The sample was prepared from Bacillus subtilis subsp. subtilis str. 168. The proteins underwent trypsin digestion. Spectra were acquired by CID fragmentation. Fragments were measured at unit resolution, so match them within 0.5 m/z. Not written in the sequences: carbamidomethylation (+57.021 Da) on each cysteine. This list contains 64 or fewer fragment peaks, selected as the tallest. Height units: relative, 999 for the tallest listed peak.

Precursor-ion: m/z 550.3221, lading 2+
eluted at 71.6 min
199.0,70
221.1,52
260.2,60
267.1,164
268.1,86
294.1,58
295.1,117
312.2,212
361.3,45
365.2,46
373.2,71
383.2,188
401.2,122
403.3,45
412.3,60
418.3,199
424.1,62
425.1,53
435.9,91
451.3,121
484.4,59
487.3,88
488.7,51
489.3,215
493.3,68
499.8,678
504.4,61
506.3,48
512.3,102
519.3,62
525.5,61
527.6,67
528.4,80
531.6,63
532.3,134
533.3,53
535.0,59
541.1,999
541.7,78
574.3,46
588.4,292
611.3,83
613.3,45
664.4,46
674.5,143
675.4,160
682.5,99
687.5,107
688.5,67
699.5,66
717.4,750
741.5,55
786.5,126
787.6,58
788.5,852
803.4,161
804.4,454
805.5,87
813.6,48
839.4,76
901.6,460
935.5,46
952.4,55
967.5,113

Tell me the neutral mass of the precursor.
M = (m/z − 1.00728) × 2 = 1098.630 Da.

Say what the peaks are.
y2 +LK 260.2 | y3 +T 361.3 | y4 +G 418.3 | y5 +A 489.3 | y6 +V 588.4 | y7 +E 717.4 | y8 +A 788.5 | y9 +L 901.6 | y9^2 451.3 | y10^2 +P 499.8 | b2 +TP 199.0 | b3 +L 312.2 | b4 +A 383.2 | b5 +E 512.3 | b6 +V 611.3 | b7 +A 682.5 | y4-NH3 401.2 | y7-H2O 699.5 | b3-H2O 294.1 | b4-H2O 365.2 | b7-H2O 664.4 | b10-H2O 935.5 | precursor-H2O^2 541.1

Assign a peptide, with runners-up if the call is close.
TPLAEVAGTLK (confident)

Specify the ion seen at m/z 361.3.
m/z 361.3 = y3; the last 3 residues (TLK), charge 1+.

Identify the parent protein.
Uncharacterized oxidoreductase YccK (yccK, P46905), residues 133 to 143.